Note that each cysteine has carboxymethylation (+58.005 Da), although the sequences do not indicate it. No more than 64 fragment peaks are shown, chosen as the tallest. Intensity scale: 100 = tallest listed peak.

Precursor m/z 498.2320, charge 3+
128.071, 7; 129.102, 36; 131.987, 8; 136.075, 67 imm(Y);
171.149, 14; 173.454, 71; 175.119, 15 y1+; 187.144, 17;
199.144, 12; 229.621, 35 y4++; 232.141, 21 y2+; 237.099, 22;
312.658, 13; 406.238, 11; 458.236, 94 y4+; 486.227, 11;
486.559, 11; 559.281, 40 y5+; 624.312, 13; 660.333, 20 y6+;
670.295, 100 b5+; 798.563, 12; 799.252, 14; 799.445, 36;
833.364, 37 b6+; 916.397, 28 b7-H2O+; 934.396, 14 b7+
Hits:
* RPDWDYTTPEGR | almost certain, 99%
Modifications: none
Chemical formula: C65H93N19O22
Backbone bonds with an ion: 6 of 11

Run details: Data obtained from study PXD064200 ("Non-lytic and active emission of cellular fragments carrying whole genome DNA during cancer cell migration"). The sample was sourced from Mus musculus. The proteins were cleaved with trypsin. Spectra were acquired on Orbitrap Fusion.